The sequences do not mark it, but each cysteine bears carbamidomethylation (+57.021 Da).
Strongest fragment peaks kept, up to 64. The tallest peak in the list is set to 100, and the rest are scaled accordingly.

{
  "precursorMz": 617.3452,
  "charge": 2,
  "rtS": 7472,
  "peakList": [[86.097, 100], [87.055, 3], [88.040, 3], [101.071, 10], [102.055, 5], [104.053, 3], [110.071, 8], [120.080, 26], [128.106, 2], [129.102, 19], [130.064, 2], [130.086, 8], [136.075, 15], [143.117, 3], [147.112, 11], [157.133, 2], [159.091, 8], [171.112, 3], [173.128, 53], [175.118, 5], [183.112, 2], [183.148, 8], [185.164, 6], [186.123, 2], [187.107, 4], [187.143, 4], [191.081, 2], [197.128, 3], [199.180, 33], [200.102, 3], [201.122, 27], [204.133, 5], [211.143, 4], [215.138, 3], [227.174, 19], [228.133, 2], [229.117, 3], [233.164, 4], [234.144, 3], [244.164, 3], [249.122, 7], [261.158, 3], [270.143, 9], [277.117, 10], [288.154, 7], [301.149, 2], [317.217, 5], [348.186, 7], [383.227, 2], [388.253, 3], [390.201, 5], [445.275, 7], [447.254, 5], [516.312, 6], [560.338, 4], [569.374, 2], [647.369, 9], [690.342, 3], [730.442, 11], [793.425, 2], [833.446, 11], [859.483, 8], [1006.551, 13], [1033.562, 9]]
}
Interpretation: TVSLWSLVNSK (99%)
Modifications: none
Share of listed intensity explained: 52%
Bond coverage: 9 of 10
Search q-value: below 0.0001
From protein: Myotubularin (MTM1, A0A671WI66)
Residues whose order the peaks leave open: T1-V2
Annotated peaks: immonium L/I = 86.097; immonium N = 87.055; y1-H2O = 129.102; y1-NH3 = 130.086; y1 = 147.112; immonium W = 159.091; a2 = 173.128; b2-H2O = 183.112; internal-VS = 187.107; b2 = 201.122; y2 = 234.144; b3-H2O = 270.143; b3 = 288.154; internal-VNS = 301.149; y3 = 348.186; b4-H2O = 383.227; y4 = 447.254; y5 = 560.338; y6 = 647.369; y7 = 833.446; y9 = 1033.562
Likely co-fragmented peptide: ILFEITAGALGK (2+), giving y2 = 204.133; b2 = 227.174; y3 = 317.217; y4 = 388.253; y5 = 445.275; y6 = 516.312; y8 = 730.442; y9 = 859.483; y10 = 1006.551

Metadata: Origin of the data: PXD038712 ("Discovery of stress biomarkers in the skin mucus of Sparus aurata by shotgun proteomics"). Derived from Sparus aurata. Sample conditions: material: skin mucus; treatment: hypoxia. Enzyme: trypsin. Spectra from Q Exactive.